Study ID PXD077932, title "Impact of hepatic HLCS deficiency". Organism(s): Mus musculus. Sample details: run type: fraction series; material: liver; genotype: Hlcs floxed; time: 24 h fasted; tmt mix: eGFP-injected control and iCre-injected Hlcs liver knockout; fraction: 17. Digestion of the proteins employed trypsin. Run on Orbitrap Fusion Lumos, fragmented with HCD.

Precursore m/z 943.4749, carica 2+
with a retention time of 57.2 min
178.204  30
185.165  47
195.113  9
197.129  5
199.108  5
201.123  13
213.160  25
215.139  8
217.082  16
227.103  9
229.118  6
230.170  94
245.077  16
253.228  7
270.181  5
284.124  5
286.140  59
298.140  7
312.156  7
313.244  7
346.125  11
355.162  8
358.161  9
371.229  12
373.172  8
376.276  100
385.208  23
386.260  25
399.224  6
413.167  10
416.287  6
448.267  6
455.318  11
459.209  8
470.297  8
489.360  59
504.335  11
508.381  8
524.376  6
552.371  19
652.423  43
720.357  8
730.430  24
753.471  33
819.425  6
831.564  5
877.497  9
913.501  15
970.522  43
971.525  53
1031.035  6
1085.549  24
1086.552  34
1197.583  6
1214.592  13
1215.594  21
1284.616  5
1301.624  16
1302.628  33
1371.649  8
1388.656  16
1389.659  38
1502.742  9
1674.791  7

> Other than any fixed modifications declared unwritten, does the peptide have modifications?
Yes, as follows: carbamidomethylation on C11 and a TMT 6/10/11-plex tag on K15.

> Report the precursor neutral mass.
1884.935 Da, calculated as (m/z − 1.00728) × 2.

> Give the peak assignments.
{"y1 +K[TMT6plex]": 376.276, "y2 +L": 489.360, "y3 +Y": 652.423, "y4 +T": 753.471, "y5 +C[Carbamidomethyl]": 913.501, "y6 +G": 970.522, "y7 +D": 1085.549, "y8 +E": 1214.592, "y9 +S": 1301.624, "y10 +S": 1388.656, "b2 +VL": 213.160, "b3 +G": 270.181, "b4 +D": 385.208, "a2": 185.165, "internal LGD": 286.140, "internal GDLS": 373.172, "internal LGDL": 399.224, "tag ion": 230.170, "y6 M+1": 971.525}

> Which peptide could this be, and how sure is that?
VLGDLSSEDGC[Carbamidomethyl]TYLK[TMT6plex] (confident)

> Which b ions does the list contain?
b2, b3 and b4.

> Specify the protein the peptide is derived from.
Methylcrotonoyl-CoA carboxylase subunit alpha, mitochondrial (Mccc1, Q99MR8), residues 581 to 595.

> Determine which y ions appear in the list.
y1, y2, y3, y4, y5, y6, y7, y8, y9 and y10.

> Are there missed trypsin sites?
No site was missed.